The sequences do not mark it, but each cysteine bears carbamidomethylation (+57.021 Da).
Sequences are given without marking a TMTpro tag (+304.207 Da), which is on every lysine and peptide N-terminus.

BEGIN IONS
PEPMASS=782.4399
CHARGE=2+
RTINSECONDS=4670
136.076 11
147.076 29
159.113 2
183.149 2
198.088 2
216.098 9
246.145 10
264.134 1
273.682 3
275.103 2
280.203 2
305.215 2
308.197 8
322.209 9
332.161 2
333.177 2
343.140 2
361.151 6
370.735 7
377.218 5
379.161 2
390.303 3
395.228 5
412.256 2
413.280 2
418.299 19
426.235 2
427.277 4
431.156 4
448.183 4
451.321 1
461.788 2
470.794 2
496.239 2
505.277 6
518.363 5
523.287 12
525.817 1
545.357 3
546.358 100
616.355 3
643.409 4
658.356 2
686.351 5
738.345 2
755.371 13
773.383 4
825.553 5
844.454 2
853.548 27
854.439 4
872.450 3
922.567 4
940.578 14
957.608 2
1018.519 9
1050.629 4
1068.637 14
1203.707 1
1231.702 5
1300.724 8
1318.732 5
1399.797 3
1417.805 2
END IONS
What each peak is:
imm. Y: 136.076
y1: 147.076
int SQ-H2O: 198.088
int SQ: 216.098
y2: 246.145
whole tag: 305.215
int PPL: 308.197
y3: 333.177
int SQY-H2O: 361.151
int SQY: 379.161
a1: 390.303
int PPLS: 395.228
b1: 418.299
int PLSQ: 426.235
y4: 496.239
a2: 518.363
int PPLSQ: 523.287
b2: 546.358
b3: 643.409
int PPLSQY: 686.351
a5: 825.553
b5: 853.548
b6-H2O: 922.567
b6: 940.578
y9: 1018.519
b7-H2O: 1050.629
b7: 1068.637
a8: 1203.707
b8: 1231.702
b9-H2O: 1300.724
b9: 1318.732
b10-H2O: 1399.797
b10: 1417.805
Suggested sequence: LQPPLSQYSVQ (firm)
Mods: only the fixed ones; Error: +1.5 ppm; Cleavages seen: 9 of 10; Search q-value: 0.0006; Measured neutral mass: 1562.865 Da; Termini: one end was not made by the enzyme; Order not shown by the fragments: P4-L5

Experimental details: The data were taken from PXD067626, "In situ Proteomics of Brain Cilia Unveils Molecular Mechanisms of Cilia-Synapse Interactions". The biological material was derived from Mus musculus. Experimental condition: extract: streptavidin-enriched biotinylated proteins; fraction: fraction 12. Digestion enzyme: trypsin. Ion dissociation was performed by HCD.